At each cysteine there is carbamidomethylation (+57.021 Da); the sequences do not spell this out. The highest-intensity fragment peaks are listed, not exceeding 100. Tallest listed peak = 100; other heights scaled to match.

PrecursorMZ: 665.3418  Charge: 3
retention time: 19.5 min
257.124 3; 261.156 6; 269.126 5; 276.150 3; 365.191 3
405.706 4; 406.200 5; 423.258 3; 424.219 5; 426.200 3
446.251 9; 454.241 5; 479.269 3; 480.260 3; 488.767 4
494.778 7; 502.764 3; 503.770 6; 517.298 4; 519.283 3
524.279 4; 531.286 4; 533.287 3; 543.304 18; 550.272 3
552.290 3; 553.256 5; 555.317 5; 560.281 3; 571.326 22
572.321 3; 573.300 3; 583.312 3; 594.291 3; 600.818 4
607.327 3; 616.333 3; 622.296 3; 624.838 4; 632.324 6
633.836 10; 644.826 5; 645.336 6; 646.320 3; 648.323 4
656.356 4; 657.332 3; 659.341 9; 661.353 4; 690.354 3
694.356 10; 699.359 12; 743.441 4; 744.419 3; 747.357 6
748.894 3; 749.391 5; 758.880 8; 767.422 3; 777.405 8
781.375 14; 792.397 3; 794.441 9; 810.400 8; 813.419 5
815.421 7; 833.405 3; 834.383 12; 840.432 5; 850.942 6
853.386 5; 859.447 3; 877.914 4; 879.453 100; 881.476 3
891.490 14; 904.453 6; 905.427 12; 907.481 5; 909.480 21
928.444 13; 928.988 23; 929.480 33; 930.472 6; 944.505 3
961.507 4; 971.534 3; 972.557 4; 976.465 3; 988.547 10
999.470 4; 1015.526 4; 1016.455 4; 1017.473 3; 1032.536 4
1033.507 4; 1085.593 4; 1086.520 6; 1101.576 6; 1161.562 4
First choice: HVGALEMDAGGGRPVSVSVR
Reliability: fairly confident
Molecular formula: C83H140N28O27S
Error: -6.4 ppm
Bonds covered: 8 of 19
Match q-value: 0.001
Source protein: Carboxypeptidase Q (MXAN_0100, Q1DG40)
Location: 362-381
Measured neutral mass: 1993.004 Da
Residues the ladder does not order: M7-D8, A9-R13, P14-R20
Labelled peaks: 365.191 -> b4, 571.326 -> y12^2, 659.341 -> precursor-H2O^3, 694.356 -> y14^2, 743.441 -> y7, 758.880 -> y15^2, 815.421 -> y16^2, 850.942 -> y17^2, 853.386 -> b8, 879.453 -> y18^2, 928.988 -> y19^2
Probably mixed in: KHASLTGDVPPPPAAPPDVK (3+, m/z 665.36): 555.317 -> y5, 794.441 -> y8, 891.490 -> y9, 909.480 -> b9, 988.547 -> y10, 1085.593 -> y11

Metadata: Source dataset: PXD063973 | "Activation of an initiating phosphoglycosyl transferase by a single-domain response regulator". The sample was obtained from Myxococcus xanthus DK 1622. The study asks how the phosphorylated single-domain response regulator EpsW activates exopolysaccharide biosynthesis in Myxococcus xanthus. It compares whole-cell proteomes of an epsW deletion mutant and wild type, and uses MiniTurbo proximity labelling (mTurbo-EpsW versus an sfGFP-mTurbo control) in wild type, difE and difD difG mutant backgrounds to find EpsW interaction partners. The sample: strain: DK1622 background; material: cells. Enzymatic digestion was performed using trypsin. The instrument was Orbitrap Exploris 480, and the fragmentation method was HCD.